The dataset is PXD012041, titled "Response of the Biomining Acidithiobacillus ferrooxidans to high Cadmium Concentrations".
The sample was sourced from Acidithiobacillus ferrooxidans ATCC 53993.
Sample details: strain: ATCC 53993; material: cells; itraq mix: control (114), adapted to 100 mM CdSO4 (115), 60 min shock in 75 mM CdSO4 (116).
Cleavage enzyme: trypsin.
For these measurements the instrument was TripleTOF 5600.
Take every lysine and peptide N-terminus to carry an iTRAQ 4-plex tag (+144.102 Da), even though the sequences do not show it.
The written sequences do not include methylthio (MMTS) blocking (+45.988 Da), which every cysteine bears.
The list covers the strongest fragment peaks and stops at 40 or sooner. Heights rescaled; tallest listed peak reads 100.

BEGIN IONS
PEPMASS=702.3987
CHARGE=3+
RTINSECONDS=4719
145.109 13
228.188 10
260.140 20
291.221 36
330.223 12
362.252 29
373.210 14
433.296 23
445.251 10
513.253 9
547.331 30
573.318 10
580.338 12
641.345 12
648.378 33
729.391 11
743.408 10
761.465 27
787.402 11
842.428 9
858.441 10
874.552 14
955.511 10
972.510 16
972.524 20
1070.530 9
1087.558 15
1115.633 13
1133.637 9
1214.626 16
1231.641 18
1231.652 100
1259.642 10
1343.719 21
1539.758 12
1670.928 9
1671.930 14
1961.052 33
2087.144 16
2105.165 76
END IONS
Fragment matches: 362.252: y2, 433.296: y3, 547.331: y4, 648.378: y5, 761.465: y6, 874.552: y7, 260.140: b1, 787.402: b5, 1231.652: b8, 641.345: b4-NH3, 1214.626: b8-NH3, 445.251: GKD internal, 145.109: cleaved tag
Match: DLEREGKDILTNAAK (near certain)
PTMs: only the fixed ones; Chemical formula: C82[13C]9H157N24[15N]3O29; Monoisotopic mass: 2104.1854 Da; Precursor error: -5.3 ppm; Bonds covered: 8 of 14; Species: Acidithiobacillus ferrooxidans; Order taken from the database: L2-E5, G6-D8, A14-K15